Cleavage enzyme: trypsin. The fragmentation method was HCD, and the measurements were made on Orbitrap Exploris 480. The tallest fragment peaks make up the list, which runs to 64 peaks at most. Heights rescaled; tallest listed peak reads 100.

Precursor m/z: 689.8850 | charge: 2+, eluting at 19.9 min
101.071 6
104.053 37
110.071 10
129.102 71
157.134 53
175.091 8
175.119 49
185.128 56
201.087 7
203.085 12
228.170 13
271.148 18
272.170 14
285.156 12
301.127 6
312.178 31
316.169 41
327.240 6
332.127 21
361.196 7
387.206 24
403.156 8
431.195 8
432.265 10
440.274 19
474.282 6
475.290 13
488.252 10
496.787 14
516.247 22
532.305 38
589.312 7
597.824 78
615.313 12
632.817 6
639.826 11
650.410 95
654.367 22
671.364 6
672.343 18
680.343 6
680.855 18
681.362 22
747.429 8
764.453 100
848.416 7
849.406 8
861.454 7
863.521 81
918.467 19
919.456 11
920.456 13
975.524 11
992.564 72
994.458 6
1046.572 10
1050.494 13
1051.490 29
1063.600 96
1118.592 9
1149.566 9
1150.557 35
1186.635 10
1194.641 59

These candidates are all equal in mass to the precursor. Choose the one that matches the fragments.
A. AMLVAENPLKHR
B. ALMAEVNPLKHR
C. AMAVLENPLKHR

B: ALMAEVNPLKHR. b and y ions matched to peaks: 11 for A, 19 for B and 8 for C.

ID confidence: very high
Peaks accounted for:
* 175.119 = y1+
* 312.178 = y2+
* 440.274 = y3+
* 650.410 = y5+
* 764.453 = y6+
* 863.521 = y7+
* 432.265 = y7++
* 992.564 = y8+
* 496.787 = y8++
* 1063.600 = y9+
* 532.305 = y9++
* 1194.641 = y10+
* 597.824 = y10++
* 654.367 = y11++
* 185.128 = b2+
* 316.169 = b3+
* 387.206 = b4+
* 516.247 = b5+
* 615.313 = b6+
* 747.429 = y6-NH3+
* 1046.572 = y9-NH3+
* 589.312 = y10-NH3++
* 1186.635 = b11-H2O+
* 157.134 = a2+
* 488.252 = a5+
* 175.091 = MA-CO internal
* 201.087 = AE internal
* 203.085 = MA internal
* 332.127 = MAE internal
* 431.195 = MAEV internal
* 104.053 = imm M
* 110.071 = imm H